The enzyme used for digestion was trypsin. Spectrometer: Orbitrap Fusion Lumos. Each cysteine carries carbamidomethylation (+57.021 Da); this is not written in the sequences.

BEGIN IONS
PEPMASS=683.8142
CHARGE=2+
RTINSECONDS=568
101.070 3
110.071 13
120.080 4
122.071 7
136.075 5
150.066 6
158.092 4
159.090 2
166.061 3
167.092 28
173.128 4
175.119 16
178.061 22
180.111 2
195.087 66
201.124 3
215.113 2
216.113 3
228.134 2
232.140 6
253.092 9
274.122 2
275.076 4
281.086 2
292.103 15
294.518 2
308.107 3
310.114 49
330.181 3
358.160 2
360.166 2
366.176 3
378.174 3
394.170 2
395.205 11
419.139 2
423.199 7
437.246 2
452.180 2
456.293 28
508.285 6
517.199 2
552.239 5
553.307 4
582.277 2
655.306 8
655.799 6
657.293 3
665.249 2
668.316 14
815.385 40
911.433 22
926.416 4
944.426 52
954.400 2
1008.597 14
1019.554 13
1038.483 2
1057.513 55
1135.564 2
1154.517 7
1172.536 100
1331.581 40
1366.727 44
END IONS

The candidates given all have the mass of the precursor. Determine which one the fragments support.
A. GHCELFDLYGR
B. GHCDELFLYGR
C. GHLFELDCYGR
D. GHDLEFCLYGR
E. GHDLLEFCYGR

The answer is D. Matched ions (b and y): 7 for A, 7 for B, 6 for C, 14 for D and 10 for E.

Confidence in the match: 99%
Explained peaks: [(110.07, "imm. H"), (120.08, "imm. F"), (136.08, "imm. Y"), (158.09, "y1-NH3"), (167.09, "a2"), (175.12, "y1"), (195.09, "b2"), (215.11, "y2-NH3"), (232.14, "y2"), (253.09, "int(HD)"), (274.12, "int(CL)"), (292.10, "b3-H2O"), (308.11, "int(FC)"), (310.11, "b3"), (358.16, "int(DLE)"), (366.18, "int(HDL)"), (378.17, "y3-NH3"), (395.21, "y3"), (423.20, "b4"), (508.29, "y4"), (552.24, "b5"), (655.31, "y10²⁺"), (668.32, "y5"), (815.39, "y6"), (926.42, "y7-H2O"), (944.43, "y7"), (1057.51, "y8"), (1154.52, "y9-H2O"), (1172.54, "y9")]